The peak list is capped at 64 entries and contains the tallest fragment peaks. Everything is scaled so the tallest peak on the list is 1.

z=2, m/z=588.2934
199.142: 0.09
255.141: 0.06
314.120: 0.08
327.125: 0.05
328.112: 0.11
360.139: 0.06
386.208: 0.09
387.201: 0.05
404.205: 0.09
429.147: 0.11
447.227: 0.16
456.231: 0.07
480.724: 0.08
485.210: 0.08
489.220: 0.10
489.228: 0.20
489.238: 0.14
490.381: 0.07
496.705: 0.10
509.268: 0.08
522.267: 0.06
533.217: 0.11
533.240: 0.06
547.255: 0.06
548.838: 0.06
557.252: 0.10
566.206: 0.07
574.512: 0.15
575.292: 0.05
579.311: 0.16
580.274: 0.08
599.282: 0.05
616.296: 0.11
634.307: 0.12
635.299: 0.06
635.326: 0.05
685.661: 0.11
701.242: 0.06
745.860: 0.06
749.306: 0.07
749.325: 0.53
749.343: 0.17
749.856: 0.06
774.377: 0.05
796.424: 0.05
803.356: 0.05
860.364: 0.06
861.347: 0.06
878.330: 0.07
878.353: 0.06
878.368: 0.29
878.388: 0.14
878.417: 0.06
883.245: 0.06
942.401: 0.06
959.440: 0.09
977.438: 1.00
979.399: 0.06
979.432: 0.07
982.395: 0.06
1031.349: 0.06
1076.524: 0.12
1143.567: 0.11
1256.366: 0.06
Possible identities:
1) VVVEDTEEQK (confidence 99%)
Mods: none | Precursor error: +0.4 ppm | Matched intensity: 41% | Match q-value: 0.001 | Source protein: 30S ribosomal protein S7 (NEF87_001569, A0ABY6HS41) | Taxon: Candidatus Lokiarchaeum | Observed mass: 1174.572 Da | Termini: one end was not made by the enzyme | Residues whose order the peaks leave open: T6-K10
Peaks accounted for: 977.438 y8, 749.325 y6, 878.368 y7, 489.228 y8^2, 1076.524 y9, 634.307 y5, 616.296 y5-H2O, 386.208 y3-H2O, 959.440 y8-H2O, 199.142 b2, 860.364 y7-H2O, 360.139 int(TEE), 861.347 y7-NH3

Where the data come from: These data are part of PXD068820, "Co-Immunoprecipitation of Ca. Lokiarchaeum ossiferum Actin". Derived from Candidatus Lokiarchaeum ossiferum. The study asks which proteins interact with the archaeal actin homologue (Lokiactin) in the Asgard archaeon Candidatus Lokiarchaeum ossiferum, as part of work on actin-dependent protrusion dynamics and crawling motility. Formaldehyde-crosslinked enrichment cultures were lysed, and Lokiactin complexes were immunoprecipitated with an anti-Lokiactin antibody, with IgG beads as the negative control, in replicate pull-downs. Sample conditions: material: formaldehyde-crosslinked cell lysate; treatment: anti-Lokiactin antibody pull-down; extract: immunoprecipitation, on-bead digest. Digested with trypsin. What were the spectra measured on? timsTOF HT.